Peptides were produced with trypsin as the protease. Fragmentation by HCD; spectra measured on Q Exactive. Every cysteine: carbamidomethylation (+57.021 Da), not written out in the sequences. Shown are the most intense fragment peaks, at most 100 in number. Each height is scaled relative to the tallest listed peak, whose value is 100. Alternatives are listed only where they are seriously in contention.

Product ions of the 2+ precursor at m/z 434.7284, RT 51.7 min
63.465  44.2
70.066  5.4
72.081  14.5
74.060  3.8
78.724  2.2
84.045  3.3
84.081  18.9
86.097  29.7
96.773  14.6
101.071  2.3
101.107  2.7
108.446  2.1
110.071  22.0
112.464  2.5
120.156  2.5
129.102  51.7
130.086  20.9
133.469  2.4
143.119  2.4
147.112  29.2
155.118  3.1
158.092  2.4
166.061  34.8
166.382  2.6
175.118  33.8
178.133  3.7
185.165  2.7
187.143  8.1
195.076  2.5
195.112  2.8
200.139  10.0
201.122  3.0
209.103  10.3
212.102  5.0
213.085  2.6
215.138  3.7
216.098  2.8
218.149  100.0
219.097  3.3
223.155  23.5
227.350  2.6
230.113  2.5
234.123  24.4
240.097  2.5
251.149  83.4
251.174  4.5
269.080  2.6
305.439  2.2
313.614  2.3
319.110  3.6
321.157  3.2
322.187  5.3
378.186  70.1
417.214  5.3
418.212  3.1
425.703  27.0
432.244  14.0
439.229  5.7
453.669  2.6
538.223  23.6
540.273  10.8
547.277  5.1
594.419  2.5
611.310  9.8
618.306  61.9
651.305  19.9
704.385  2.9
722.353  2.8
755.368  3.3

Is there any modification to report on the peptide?
Negative.

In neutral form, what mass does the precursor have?
Neutral mass = 2 × (m/z − 1.00728) = 867.442 Da.

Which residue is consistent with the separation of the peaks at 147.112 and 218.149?
The observed gap, 71.037, agrees with the residue mass of alanine (A), 71.037.

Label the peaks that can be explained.
mz,ion
147.112,y1 +K
218.149,y2 +A
432.244,y4 +VD
618.306,y6 +AD
755.368,y7 +H
378.186,y7++
251.149,b2 +LH
322.187,b3 +A
651.305,b6 +DVD
129.102,y1-H2O
130.086,y1-NH3
200.139,y2-H2O
201.122,y2-NH3
223.155,a2
209.103,int(HA)
72.081,imm V
84.081,imm K-NH3
86.097,imm L/I
101.107,imm K
110.071,imm H

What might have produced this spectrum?
LHADVDAK
Confidence: very strong